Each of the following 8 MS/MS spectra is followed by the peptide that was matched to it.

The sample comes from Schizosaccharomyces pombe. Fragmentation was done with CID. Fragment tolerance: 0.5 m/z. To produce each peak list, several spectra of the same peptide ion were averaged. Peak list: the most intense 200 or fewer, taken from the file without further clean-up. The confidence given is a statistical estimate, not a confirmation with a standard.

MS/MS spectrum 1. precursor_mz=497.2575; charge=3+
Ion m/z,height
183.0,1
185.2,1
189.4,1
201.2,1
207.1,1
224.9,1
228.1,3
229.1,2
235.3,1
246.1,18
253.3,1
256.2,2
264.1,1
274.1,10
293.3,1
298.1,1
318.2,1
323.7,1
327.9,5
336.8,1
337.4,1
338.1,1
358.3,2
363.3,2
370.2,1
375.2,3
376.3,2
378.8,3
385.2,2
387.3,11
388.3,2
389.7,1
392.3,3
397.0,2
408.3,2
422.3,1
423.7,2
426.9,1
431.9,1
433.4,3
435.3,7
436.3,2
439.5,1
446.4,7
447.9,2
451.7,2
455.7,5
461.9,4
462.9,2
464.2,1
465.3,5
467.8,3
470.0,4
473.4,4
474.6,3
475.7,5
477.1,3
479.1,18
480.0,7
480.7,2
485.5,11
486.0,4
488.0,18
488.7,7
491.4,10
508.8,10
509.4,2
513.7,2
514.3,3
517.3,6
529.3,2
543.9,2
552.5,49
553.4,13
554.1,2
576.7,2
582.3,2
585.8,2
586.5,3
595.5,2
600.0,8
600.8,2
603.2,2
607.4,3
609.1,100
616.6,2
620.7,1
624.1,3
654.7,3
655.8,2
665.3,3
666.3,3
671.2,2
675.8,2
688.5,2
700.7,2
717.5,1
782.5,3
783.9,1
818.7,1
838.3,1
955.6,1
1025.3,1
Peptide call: C[Carbamidomethyl]LLSFSQHAASLR
Assignment confidence: 0.99
Not ruled out: none in contention
Bond coverage: 9 of 12
Peak annotations:
a2: 246.1
b2: 274.1
y6++: 327.9
y3: 375.2
b3: 387.3
b3 isotope: 388.3
y8++: 435.3
y4: 446.4
b8-NH3++: 479.1
precursor-H2O+++: 491.4
y9++: 508.8
y5: 517.3
y10++: 552.5
y11-H2O++: 600.0
y11++: 609.1
y7: 782.5

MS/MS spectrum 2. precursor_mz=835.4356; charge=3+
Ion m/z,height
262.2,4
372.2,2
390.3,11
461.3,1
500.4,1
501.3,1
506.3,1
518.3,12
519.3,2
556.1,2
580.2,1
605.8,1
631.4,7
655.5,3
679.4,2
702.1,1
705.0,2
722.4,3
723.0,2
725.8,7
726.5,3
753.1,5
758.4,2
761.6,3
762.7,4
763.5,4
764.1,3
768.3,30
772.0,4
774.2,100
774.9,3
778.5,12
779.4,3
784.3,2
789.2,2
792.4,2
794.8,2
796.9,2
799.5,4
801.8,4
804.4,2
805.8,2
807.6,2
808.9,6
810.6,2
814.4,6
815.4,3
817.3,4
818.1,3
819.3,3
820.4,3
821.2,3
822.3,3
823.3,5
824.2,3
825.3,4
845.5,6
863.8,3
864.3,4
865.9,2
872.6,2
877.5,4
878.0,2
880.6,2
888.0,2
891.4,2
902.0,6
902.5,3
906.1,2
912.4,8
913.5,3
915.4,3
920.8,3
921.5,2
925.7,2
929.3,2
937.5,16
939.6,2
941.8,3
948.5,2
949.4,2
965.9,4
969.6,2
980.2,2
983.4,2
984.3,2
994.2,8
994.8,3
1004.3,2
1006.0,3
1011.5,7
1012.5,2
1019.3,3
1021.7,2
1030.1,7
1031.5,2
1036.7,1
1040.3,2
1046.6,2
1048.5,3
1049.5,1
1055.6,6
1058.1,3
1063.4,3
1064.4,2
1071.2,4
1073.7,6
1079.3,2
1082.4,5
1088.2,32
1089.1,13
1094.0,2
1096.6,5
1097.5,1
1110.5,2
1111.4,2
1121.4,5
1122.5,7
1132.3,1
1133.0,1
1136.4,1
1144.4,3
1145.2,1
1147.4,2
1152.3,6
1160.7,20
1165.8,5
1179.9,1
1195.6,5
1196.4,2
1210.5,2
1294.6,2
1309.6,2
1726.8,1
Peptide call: AIPIVEAM[Oxidation]AALVVM[Oxidation]DAVM[Oxidation]IQQSR
Assignment confidence: 0.99
Not ruled out: none in contention
Bond coverage: 14 of 22
Peak annotations:
y2: 262.2
y3: 390.3
y4: 518.3
y4 isotope: 519.3
y5: 631.4
y11++: 655.5
y12++: 705.0
y6: 778.5
y6 isotope: 779.4
y7: 877.5
b9: 912.4
b9 isotope: 913.5
b18++: 937.5
y8: 948.5
y18++: 1006.0
y19++: 1055.6
b11: 1096.6
b11 isotope: 1097.5
y21++: 1160.7
b12: 1195.6
b12 isotope: 1196.4
y10: 1210.5

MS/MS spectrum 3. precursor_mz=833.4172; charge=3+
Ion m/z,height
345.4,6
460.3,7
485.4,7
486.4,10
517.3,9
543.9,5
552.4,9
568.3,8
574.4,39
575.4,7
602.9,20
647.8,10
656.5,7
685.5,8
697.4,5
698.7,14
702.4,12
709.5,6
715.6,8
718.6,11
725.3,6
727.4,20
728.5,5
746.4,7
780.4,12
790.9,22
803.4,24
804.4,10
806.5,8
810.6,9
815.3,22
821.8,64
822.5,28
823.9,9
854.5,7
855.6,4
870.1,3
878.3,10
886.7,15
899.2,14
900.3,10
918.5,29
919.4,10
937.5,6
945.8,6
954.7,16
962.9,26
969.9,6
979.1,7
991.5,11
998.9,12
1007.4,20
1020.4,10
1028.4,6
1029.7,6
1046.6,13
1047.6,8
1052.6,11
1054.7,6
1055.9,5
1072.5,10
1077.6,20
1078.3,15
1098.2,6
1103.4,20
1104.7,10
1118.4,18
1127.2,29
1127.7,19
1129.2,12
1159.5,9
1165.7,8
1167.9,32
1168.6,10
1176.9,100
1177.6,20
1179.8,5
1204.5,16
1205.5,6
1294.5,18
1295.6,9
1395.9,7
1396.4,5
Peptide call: AAVNEGGKPLDLETGQDTQGGDVVK
Assignment confidence: 0.99
Not ruled out: none in contention
Bond coverage: 20 of 24
Peak annotations:
y3: 345.4
y4: 460.3
b5: 485.4
y5: 517.3
y11++: 552.4
y6: 574.4
y6 isotope: 575.4
y12++: 602.9
b13++: 647.8
b14++: 698.7
y7: 702.4
b8: 727.4
b8 isotope: 728.5
b16++: 790.9
y8: 803.4
y8 isotope: 804.4
y17++: 886.7
b18++: 899.2
y9: 918.5
y9 isotope: 919.4
b10: 937.5
b19++: 962.9
y19++: 979.1
b20++: 991.5
y20++: 1007.4
b21++: 1020.4
y10-H2O: 1028.4
y10: 1046.6
y10 isotope: 1047.6
b11: 1052.6
y21++: 1072.5
b22++: 1077.6
y11: 1103.4
b23++: 1127.2
y22++: 1129.2
b12: 1165.7
b24-H2O++ or b24-NH3++: 1167.9
b24++: 1176.9
y12: 1204.5
y12 isotope: 1205.5
b13: 1294.5
b13 isotope: 1295.6

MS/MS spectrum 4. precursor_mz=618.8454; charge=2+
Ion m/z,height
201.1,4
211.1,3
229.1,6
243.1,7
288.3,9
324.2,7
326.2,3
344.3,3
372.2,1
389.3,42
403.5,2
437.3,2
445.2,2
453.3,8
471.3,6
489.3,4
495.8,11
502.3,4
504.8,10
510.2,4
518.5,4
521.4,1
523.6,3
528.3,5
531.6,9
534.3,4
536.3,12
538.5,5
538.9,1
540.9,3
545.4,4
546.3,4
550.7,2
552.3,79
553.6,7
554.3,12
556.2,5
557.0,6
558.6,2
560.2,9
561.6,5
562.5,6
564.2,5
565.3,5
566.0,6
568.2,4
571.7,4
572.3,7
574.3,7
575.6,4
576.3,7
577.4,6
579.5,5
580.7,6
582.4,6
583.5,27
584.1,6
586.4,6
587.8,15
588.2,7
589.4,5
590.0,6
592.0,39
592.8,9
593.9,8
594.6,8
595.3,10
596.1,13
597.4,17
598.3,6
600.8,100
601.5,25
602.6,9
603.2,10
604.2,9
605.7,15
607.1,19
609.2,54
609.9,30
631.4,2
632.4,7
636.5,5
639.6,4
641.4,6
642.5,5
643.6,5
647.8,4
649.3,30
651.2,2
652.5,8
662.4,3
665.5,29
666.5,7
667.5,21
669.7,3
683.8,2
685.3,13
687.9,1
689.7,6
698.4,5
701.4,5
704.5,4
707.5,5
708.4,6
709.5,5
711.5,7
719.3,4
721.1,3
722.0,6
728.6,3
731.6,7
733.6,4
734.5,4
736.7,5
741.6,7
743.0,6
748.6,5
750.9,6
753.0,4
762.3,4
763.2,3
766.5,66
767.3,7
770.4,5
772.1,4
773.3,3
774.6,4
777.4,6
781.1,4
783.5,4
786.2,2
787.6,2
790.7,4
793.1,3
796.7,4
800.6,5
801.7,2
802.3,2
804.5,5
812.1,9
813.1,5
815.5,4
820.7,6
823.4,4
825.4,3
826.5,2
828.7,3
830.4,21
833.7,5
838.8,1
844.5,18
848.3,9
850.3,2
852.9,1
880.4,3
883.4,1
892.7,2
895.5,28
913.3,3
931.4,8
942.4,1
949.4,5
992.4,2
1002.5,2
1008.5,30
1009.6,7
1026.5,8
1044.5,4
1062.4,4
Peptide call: EVLETLYTIR
Assignment confidence: 0.99
Not ruled out: none in contention
Bond coverage: 7 of 9
Peak annotations:
a2: 201.1
b2-H2O: 211.1
b2: 229.1
y2: 288.3
y3: 389.3
b4-H2O: 453.3
b4: 471.3
y8-H2O++: 495.8
y8++: 504.8
y4: 552.3
b5-H2O or y9++: 554.3
b5: 572.3
precursor-H2O++: 609.9
y5: 665.5
y5 isotope: 666.5
b6: 685.3
y6: 766.5
b7-H2O: 830.4
y7: 895.5
b8: 949.4
y8: 1008.5
y8 isotope: 1009.6

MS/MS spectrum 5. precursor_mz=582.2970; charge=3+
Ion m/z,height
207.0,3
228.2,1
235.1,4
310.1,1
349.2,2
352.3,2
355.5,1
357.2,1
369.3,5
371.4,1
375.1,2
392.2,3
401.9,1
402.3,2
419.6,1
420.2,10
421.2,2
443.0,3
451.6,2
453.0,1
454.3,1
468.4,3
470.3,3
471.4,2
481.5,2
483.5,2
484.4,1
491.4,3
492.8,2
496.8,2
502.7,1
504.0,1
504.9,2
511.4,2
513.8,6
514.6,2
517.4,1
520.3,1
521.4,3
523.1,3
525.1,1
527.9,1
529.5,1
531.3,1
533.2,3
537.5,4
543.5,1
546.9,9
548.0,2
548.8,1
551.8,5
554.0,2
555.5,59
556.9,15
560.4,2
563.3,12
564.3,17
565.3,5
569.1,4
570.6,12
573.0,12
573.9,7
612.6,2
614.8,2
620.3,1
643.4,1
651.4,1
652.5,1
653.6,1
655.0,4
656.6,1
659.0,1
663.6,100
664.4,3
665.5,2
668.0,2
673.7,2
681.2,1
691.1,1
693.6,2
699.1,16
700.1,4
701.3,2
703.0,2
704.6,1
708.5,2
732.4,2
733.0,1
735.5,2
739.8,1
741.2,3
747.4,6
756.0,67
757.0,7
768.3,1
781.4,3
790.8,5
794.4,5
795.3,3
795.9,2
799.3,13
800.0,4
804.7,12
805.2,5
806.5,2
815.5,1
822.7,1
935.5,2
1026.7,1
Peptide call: FSNAPSDVLNHFIQR
Assignment confidence: 0.99
Not ruled out: none in contention
Bond coverage: 7 of 14
Peak annotations:
b2: 235.1
b3: 349.2
b4: 420.2
b4 isotope: 421.2
y8++: 513.8
y4: 563.3
y10++: 614.8
y11++: 663.6
y12++: 699.1
y13++: 756.0
y14++: 799.3

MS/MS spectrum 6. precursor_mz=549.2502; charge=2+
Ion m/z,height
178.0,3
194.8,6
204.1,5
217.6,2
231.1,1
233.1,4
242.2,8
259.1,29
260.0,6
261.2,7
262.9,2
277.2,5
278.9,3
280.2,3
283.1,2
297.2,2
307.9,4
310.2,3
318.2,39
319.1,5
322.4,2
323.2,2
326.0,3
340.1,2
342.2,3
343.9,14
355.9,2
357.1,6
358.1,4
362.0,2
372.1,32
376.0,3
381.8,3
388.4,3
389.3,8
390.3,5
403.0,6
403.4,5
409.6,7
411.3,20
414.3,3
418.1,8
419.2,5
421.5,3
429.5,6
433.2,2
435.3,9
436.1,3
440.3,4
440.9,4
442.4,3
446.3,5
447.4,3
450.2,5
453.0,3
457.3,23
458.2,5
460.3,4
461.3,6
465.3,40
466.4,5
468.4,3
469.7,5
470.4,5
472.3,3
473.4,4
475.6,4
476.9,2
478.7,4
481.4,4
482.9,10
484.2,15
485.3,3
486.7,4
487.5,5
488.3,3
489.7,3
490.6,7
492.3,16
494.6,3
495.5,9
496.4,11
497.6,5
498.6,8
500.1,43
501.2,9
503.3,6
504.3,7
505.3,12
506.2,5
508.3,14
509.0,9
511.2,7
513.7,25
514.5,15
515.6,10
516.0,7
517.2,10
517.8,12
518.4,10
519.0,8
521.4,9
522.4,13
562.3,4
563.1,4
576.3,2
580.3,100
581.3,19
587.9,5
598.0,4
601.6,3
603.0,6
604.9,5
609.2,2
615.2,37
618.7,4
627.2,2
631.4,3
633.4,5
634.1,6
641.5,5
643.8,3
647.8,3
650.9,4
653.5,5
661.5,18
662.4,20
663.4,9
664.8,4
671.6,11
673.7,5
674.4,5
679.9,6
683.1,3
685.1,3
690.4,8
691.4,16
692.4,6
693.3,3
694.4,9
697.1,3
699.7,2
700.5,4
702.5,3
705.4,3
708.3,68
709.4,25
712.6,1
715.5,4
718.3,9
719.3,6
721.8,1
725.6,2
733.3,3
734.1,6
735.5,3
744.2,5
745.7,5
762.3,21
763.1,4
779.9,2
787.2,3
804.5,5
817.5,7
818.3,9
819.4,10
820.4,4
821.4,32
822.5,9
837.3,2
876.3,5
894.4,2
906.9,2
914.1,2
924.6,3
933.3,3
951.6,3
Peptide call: EM[Oxidation]IQDFGGGK
Assignment confidence: 0.99
Not ruled out: none in contention
Bond coverage: 7 of 9
Peak annotations:
y2: 204.1
b2-H2O: 259.1
y3: 261.2
y4: 318.2
b3-H2O: 372.1
y8++: 411.3
y5: 465.3
y5 isotope: 466.4
y6-H2O: 562.3
y6: 580.3
y6 isotope: 581.3
b5-H2O: 615.2
y7: 708.3
y7 isotope: 709.4
b6-H2O: 762.3
b7-H2O: 819.4
y8: 821.4
y8 isotope: 822.5
b7: 837.3
b8: 894.4

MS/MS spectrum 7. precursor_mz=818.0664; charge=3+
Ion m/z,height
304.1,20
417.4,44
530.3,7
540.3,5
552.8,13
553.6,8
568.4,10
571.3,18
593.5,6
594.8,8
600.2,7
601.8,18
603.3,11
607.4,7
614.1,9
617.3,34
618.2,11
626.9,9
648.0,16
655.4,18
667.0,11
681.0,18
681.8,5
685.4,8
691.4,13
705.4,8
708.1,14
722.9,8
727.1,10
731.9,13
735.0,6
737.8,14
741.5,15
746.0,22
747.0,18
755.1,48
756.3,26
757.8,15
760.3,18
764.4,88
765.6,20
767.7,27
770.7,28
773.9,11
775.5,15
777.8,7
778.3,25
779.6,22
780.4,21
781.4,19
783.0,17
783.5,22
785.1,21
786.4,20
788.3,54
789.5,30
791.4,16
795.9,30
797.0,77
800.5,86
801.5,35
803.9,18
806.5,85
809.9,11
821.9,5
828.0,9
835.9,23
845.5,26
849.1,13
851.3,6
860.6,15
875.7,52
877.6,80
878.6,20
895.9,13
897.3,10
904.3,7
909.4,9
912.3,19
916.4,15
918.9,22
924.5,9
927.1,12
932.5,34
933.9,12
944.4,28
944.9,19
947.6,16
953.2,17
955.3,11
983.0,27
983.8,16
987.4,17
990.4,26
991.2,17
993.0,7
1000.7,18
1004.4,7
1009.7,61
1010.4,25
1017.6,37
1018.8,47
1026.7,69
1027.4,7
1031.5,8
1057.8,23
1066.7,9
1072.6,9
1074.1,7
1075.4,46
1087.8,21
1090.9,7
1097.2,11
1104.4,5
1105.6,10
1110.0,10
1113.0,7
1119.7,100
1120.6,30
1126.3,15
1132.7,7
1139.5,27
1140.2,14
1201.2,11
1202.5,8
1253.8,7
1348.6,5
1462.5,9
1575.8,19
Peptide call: DVWSTNLQQEM[Oxidation]NLIM[Oxidation]SLIER
Assignment confidence: 0.99
Not ruled out: none in contention
Bond coverage: 16 of 19
Peak annotations:
y2: 304.1
y3: 417.4
y4: 530.3
b5-H2O: 571.3
y5: 617.3
y5 isotope: 618.2
b6-H2O: 685.4
b12-H2O++: 722.9
b12++: 731.9
y12++: 755.1
y6: 764.4
y6 isotope: 765.6
b13++: 788.3
y14++: 875.7
y7: 877.6
y7 isotope: 878.6
y15++: 932.5
b8: 944.4
y16++: 983.0
y8: 990.4
b17-H2O++: 1009.7
b17++: 1018.8
y17++: 1026.7
b9: 1072.6
b18++: 1075.4
y18++: 1119.7
b19++: 1139.5
b11: 1348.6
b12: 1462.5
b13: 1575.8

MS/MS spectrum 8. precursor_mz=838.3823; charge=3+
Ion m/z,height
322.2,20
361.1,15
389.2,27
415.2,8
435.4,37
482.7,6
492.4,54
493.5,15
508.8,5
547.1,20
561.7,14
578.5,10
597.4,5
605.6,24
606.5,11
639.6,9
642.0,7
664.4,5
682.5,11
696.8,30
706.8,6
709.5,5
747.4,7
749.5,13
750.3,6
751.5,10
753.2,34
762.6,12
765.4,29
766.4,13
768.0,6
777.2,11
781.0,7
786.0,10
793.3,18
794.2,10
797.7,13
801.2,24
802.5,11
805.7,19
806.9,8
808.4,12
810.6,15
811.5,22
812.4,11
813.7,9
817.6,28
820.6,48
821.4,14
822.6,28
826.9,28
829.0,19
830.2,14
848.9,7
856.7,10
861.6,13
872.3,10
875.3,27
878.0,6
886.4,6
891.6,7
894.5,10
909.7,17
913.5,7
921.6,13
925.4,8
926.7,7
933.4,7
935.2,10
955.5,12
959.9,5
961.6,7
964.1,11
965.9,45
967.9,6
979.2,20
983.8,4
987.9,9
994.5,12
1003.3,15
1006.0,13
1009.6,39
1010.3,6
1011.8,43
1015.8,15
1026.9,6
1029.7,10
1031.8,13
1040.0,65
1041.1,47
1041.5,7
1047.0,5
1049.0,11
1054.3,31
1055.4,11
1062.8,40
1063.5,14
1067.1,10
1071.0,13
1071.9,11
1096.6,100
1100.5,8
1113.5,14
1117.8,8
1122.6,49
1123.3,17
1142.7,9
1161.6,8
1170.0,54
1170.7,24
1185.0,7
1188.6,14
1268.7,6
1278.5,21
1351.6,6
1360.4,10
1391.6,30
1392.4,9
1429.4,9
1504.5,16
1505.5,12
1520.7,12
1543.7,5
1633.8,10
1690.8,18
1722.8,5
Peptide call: GPAYPADESQM[Oxidation]DIIDEC[Carbamidomethyl]IGLFR
Assignment confidence: 0.99
Not ruled out: none in contention
Bond coverage: 15 of 21
Peak annotations:
y2: 322.2
b4: 389.2
y3: 435.4
y4: 492.4
y4 isotope: 493.5
y5: 605.6
y5 isotope: 606.5
y6-H2O: 747.4
y12++: 749.5
b14++: 753.2
y6: 765.4
y6 isotope: 766.4
b15++: 810.6
y13++: 813.7
b16++: 875.3
y7: 894.5
y15++: 921.6
y16++: 979.2
y8: 1009.6
b18++: 1011.8
b19++: 1040.0
y18++: 1062.8
b20++: 1096.6
y9: 1122.6
b21++: 1170.0
b12: 1278.5
b13: 1391.6
b13 isotope: 1392.4
b14: 1504.5
b14 isotope: 1505.5